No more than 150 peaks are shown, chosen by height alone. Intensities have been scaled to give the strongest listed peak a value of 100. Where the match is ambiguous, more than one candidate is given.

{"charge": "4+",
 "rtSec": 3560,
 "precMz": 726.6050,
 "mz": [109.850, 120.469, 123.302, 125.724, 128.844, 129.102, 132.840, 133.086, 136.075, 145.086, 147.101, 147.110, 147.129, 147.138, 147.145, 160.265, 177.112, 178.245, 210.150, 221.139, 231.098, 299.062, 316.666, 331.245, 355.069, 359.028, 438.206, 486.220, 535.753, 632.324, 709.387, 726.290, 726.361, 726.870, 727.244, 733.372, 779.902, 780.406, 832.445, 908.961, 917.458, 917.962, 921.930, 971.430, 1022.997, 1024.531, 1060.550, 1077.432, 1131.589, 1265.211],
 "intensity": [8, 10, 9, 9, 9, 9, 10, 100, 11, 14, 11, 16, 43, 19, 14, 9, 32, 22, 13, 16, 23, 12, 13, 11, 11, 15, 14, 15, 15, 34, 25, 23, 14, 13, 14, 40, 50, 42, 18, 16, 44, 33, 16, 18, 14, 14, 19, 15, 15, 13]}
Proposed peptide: TEEKPQEEVSSTPSDKAEVVTPTSAEK, probability 0.90
Modifications: none
Matched intensity: 42%
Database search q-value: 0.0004
Residues the ladder does not order: T1-E2, E3-E8, S10-T12, P13-K16, E18-V19, P22-E26
Labelled peaks: 779.902 is y15++; 917.458 is y18++; 780.406 is y15++ isotope; 733.372 is y7; 632.324 is y6; 917.962 is y18++ isotope; 231.098 is b2; 1060.550 is y10; 971.430 is b8; 832.445 is y8; 147.110 is y1; 486.220 is b8++; 1131.589 is y11; 535.753 is b9++; 1022.997 is y20-NH3++; 316.666 is y6++; 129.102 is y1-H2O

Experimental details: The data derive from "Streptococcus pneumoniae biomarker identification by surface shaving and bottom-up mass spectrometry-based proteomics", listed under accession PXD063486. The biological material was derived from Streptococcus pneumoniae. Sample details: strain: CCUG 17113; material: intact cells (surface-shaved peptides); medium: Columbia agar with 5% horse blood; time: 18 h (stationary phase); extract: trypsin surface shaving; method: Orbitrap Fusion Lumos, DDA. Cleaved with trypsin.